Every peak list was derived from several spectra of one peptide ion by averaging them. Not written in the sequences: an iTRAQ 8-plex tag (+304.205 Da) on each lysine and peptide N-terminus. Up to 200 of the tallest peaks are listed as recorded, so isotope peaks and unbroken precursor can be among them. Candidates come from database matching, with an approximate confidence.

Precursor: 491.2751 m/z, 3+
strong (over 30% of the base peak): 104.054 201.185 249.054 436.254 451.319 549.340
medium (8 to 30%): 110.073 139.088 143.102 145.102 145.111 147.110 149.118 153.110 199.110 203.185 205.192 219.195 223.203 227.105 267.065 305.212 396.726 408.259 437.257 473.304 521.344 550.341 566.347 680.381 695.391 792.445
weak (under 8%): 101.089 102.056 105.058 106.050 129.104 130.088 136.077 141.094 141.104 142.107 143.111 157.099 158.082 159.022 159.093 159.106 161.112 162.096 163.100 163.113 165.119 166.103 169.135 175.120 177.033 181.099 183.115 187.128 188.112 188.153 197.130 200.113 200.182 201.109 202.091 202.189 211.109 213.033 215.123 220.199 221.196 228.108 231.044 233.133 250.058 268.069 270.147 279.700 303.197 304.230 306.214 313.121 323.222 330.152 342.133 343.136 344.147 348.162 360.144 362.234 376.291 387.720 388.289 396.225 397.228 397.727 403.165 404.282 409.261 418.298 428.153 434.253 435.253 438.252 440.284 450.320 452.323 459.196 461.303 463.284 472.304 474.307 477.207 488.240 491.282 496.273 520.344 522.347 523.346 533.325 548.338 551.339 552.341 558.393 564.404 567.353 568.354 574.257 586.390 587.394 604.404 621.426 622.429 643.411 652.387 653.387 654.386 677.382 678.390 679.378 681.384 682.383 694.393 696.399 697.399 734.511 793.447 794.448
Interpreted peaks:
mz,ion
451.319,y1
566.347,y2
695.391,y3
792.445,y4
396.726,y4^2
436.254,b1
549.340,b2
680.381,b3
548.338,y2-H2O
677.382,y3-H2O
387.720,y4-H2O^2
408.259,a1
521.344,a2
652.387,a3
491.282,precursor^3
199.110,PE-CO internal
227.105,PE internal
342.133,PED internal
102.056,immonium E
104.054,immonium M
305.212,cleaved tag
105.058,immonium M+i
200.113,PE-CO internal+i
228.108,PE internal+i
306.214,cleaved tag+i
343.136,PED internal+i
397.228,y4^2+i
397.727,y4^2+2i
409.261,a1+i
437.257,b1+i
438.252,b1+2i
452.323,y1+i
522.347,a2+i
523.346,a2+2i
550.341,b2+i
551.339,b2+2i
552.341,b2+3i
567.353,y2+i
568.354,y2+2i
653.387,a3+i
654.386,a3+2i
678.390,y3-H2O+i
681.384,b3+i
682.383,b3+2i
696.399,y3+i
697.399,y3+2i
793.447,y4+i
794.448,y4+2i
Plausible peptides: {"MLMPEDK": "99%"}
PTMs: only the fixed ones | Explained intensity: 55%

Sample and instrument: The sample material stems from Escherichia coli. Fragment ions were generated by HCD.